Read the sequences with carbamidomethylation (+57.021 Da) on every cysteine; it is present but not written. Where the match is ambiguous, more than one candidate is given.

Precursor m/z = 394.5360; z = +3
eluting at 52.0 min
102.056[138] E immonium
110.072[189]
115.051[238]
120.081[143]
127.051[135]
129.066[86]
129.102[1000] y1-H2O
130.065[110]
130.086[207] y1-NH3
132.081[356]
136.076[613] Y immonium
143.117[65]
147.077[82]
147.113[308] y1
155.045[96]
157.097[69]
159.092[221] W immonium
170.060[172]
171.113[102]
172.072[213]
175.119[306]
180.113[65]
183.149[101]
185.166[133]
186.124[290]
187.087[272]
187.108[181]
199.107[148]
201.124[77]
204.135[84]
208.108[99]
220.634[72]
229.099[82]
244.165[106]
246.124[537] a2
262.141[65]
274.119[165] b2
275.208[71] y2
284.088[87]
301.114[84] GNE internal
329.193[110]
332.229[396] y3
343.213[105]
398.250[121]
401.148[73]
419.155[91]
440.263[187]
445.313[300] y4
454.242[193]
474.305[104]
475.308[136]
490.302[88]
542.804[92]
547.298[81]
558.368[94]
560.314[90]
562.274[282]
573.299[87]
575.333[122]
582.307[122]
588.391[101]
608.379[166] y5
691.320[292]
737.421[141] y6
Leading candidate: SWGNEYIGKK, 99%
PTMs: none; Elemental formula: C54H80N14O16; Calculated mass: 1180.5877 Da; Precursor error: -1.3 ppm; Explained intensity: 39%; Bond coverage: 7 of 9; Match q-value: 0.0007; Protein: glutathione transferase (DPMN_049494, A0A9D4HM88); Precursor neutral mass: 1180.586 Da; Residues whose order the peaks leave open: S1-W2, G3-N4

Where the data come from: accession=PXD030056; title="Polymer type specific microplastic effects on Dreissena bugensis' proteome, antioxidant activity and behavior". The sample was obtained from Dreissena rostriformis bugensis. Conditions of this sample: material: digestive gland. Enzyme: trypsin. Recorded on Q Exactive HF-X.